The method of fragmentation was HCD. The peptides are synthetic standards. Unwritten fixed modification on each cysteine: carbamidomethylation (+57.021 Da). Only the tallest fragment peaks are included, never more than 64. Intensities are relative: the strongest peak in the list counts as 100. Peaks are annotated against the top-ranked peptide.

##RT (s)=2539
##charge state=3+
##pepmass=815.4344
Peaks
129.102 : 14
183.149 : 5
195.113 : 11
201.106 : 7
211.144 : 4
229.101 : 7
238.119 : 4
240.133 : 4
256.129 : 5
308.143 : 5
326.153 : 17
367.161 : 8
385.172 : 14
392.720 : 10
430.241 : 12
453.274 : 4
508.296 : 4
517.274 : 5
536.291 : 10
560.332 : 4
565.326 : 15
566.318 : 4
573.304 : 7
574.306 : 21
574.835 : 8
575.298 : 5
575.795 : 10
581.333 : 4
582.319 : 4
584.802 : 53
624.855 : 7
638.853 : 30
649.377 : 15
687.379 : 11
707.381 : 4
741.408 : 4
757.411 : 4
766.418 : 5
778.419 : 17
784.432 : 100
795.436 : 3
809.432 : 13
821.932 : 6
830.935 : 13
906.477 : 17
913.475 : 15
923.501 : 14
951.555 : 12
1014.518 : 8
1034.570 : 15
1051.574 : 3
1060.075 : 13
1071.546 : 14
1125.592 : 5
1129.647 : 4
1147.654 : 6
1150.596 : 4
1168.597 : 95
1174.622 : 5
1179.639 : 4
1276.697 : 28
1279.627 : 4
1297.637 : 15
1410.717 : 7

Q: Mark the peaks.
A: 183.149 int(PI-CO), 195.113 b2, 201.106 int(PM-CO), 211.144 int(PI), 229.101 int(PM), 238.119 int(PGT-H2O), 256.129 int(PGT), 308.143 b3-H2O, 326.153 b3, 385.172 int(EPGT), 392.720 y8^2+, 430.241 y4, 453.274 int(PILE), 508.296 a5, 517.274 y5, 536.291 b5, 565.326 b10-H2O^2+, 575.795 y12-H2O^2+, 581.333 int(PILEQ), 584.802 y12^2+, 638.853 b11^2+, 649.377 b6, 687.379 y7, 707.381 b13-NH3^2+, 757.411 b14-H2O^2+, 766.418 b14^2+, 778.419 b7, 784.432 y8, 809.432 parent-H2O^3+, 821.932 b15-H2O^2+, 830.935 b15^2+, 906.477 b8, 913.475 y9, 1014.518 y10, 1034.570 b9, 1060.075 y20^2+, 1071.546 y11, 1125.592 y21^2+, 1129.647 b10-H2O, 1147.654 b10, 1150.596 y12-H2O, 1168.597 y12, 1276.697 b11, 1279.627 y13-H2O, 1297.637 y13, 1410.717 y14

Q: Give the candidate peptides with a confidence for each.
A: PPMPILEQKLEPGTEPLGSPGTR
Conf.: 99%